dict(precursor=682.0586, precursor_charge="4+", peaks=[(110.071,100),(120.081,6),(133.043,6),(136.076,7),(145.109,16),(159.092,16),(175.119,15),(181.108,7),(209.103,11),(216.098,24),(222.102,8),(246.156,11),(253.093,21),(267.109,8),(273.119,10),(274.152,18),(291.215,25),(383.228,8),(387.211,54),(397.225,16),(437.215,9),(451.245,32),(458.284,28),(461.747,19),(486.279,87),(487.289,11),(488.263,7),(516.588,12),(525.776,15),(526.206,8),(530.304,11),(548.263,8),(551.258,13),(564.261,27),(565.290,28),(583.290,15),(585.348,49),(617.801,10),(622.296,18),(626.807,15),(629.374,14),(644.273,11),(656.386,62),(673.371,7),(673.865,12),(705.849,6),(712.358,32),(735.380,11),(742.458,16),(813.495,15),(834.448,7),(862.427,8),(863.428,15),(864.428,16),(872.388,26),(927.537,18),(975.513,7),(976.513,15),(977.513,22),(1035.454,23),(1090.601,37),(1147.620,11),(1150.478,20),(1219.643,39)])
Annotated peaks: 291.215 (y1) | 451.245 (y2) | 565.290 (y3) | 712.358 (y4) | 872.388 (y5) | 1035.454 (y6) | 1150.478 (y7) | 644.273 (y8 2+) | 387.211 (b3) | 486.279 (b4) | 585.348 (b5) | 656.386 (b6) | 397.225 (b7 2+) | 461.747 (b8 2+) | 525.776 (b9 2+) | 583.290 (b10 2+) | 626.807 (b11 2+) | 564.261 (b14 3+) | 548.263 (y3-NH3) | 617.801 (b11-H2O 2+) | 458.284 (a4) | 181.108 (internal-AH-CO) | 209.103 (internal-AH) | 253.093 (internal-HD) | 267.109 (internal-HE) | 437.215 (internal-VAHE) | 526.206 (internal-N(deam)SWH) | 110.071 (H immonium) | 120.081 (F immonium) | 133.043 (C(cam) immonium) | 136.076 (Y immonium) | 159.092 (W immonium) | 145.109 (intact tag)
Possible peptides:
  (itraq4)-GANVVAHEQN(deam)SWHDYC(cam)FNC(cam)K(itraq4): very strong
Molecular formula: C112[13C]6H169N33[15N]2O36S2 | Monoisotopic mass: 2724.2053 Da | Precursor error: +0.0 ppm | Intensity explained: 65% | Backbone bonds with an ion: 17 of 19 | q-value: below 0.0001 | Protein match: Four and a half LIM domains 4 (Fhl4, Q8CDC8) | Residues: 233-252 | Species: Mus musculus | Order taken from the database: G1-N3

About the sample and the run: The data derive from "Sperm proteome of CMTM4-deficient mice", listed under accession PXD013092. organism=Mus musculus. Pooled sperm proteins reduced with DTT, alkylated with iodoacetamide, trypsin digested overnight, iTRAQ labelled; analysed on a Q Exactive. Experimental condition: material: sperm; itraq mix: Cmtm4 knockout and wild type. The proteins underwent trypsin digestion. Tandem mass spectra were obtained on Q Exactive.